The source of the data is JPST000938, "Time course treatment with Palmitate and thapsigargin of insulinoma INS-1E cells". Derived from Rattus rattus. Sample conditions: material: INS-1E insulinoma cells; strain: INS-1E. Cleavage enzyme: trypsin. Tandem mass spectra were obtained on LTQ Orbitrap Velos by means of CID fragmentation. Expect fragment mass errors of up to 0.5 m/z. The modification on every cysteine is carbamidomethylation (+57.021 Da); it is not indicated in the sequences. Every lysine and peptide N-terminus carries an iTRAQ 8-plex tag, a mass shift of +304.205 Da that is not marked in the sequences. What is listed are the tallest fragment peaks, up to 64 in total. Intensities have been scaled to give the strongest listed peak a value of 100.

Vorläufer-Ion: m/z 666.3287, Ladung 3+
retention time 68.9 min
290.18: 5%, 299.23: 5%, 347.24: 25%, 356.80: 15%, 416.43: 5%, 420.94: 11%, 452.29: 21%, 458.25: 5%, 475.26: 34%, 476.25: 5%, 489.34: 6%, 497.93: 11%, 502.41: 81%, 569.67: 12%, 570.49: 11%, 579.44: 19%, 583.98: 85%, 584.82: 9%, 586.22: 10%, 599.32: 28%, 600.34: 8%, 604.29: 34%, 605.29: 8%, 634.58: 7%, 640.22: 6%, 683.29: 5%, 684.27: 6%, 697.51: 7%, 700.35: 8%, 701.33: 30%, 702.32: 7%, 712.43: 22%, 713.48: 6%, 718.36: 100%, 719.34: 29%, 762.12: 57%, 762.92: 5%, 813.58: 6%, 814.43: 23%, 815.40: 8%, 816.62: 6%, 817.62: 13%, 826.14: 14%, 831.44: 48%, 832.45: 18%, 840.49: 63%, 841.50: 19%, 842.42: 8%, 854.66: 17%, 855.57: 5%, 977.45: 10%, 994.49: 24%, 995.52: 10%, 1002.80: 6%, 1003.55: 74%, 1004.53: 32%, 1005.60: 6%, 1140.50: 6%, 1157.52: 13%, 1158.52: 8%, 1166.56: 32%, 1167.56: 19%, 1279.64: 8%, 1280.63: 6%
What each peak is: 290.18 y2, 347.24 y3, 356.80 b3++, 416.43 y7++, 420.94 b4++, 452.29 b1, 458.25 y4-NH3, 475.26 y4, 476.25 y4 13C, 497.93 y8++, 502.41 b5++, 579.44 y9++, 583.98 b6++, 586.22 y5-H2O, 599.32 b2, 600.34 b2 13C, 604.29 y5, 605.29 y5 13C, 697.51 b8++, 701.33 y6-NH3, 702.32 y6-NH3 13C, 712.43 b3, 713.48 b3 13C, 718.36 y6, 719.34 y6 13C, 762.12 b9++, 814.43 y7-NH3, 815.40 y7-NH3 13C, 826.14 b10++, 831.44 y7, 832.45 y7 13C, 840.49 b4, 841.50 b4 13C, 854.66 b11++, 977.45 y8-NH3, 994.49 y8, 995.52 y8 13C, 1003.55 b5, 1004.53 b5 13C, 1140.50 y9-NH3, 1157.52 y9, 1158.52 y9 13C, 1166.56 b6, 1167.56 b6 13C, 1279.64 b7, 1280.63 b7 13C
Peptide candidates:
1. M[Oxidation]FLQYYLNEQGDR (very strong, 99%)
PTMs: oxidation on M1 | Molecular formula: C82[13C]7H133N22[15N]O27S | Theoretical neutral mass: 1995.9667 Da | Precursor mass error: -1.2 ppm | Intensity explained: 90% | Backbone bonds with an ion: 11 of 12 | Neutral mass: 1995.964 Da | Residues whose order the peaks leave open: D12-R13